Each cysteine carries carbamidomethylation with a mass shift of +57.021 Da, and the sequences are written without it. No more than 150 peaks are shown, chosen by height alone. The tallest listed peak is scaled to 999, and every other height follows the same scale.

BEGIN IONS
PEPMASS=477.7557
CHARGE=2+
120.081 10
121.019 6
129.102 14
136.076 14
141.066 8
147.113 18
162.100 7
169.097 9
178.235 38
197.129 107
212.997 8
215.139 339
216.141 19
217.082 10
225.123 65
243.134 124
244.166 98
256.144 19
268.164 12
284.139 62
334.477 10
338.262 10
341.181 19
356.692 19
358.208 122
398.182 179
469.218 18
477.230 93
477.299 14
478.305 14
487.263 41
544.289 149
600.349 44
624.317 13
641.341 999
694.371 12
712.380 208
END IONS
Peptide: ELAPWNPK
Posterior probability: 0.99
Other possibilities: nothing close
Elemental formula: C45H67N11O12; Protein: Protein real-time isoform X1 (LOC113501823, A0A7E5WE08); Protein positions: 177-184
Peak identities: y1 +K (147.113); y2 +P (244.166); y3 +N (358.208); y4 +W (544.289); y5 +P (641.341); y6 +A (712.380); y6²⁺ (356.692); b2 +EL (243.134); y1-H2O (129.102); y3-NH3 (341.181); y5-NH3 (624.317); b2-H2O (225.123); a2 (215.139); int AP (169.097); int PW-CO (256.144); int PW (284.139); int PWN (398.182); int APWN (469.218); a2 M+1 (216.141)

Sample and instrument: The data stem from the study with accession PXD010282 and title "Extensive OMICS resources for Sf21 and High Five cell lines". Organisms in this study: Spodoptera frugiperda and Trichoplusia ni. Sample conditions: strain: High Five; material: cells; extract: tryptic peptides, high pH reversed-phase prefractionated; method: MaxQuant Andromeda peak list, HCD FTMS. Enzymatic digestion was performed using trypsin. Fragment m/z values are singly charged equivalents where a charge could be assigned, and as recorded otherwise.